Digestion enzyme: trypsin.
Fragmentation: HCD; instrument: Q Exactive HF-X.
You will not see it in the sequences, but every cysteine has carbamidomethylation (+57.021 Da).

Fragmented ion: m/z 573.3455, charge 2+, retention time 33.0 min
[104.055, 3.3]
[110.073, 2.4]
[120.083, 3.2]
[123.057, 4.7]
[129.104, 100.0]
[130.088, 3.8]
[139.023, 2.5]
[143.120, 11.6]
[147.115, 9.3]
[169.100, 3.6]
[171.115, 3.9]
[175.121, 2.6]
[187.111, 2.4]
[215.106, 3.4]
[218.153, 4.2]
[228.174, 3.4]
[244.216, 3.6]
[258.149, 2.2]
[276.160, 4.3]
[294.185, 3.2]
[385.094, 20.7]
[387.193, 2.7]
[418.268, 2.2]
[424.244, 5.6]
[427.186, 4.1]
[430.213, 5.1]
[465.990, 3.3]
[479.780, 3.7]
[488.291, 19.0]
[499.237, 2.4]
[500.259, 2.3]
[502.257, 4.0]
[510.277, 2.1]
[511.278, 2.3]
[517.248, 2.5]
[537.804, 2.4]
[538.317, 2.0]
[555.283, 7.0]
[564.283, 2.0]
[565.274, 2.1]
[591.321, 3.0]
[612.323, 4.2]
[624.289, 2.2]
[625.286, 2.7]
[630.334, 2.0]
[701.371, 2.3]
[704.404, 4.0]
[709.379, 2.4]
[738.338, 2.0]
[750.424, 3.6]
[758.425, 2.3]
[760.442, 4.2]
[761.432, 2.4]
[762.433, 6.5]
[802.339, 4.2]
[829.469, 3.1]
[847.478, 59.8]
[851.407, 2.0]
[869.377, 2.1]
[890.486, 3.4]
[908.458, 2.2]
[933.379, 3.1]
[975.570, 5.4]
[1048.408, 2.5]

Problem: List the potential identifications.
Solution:
1. AVKPGFQSIAK (99%)

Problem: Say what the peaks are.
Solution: imm. F at 120.083 | y1-H2O at 129.104 | y1-NH3 at 130.088 | a2 at 143.120 | y1 at 147.115 | b2 at 171.115 | y2 at 218.153 | y4 at 418.268 | y8^2 at 424.244 | internal-PGFQ at 430.213 | y9-NH3^2 at 479.780 | y9^2 at 488.291 | internal-PGFQS at 517.248 | internal-PGFQSI at 630.334 | y7 at 750.424 | y8-H2O at 829.469 | y8 at 847.478 | y9 at 975.570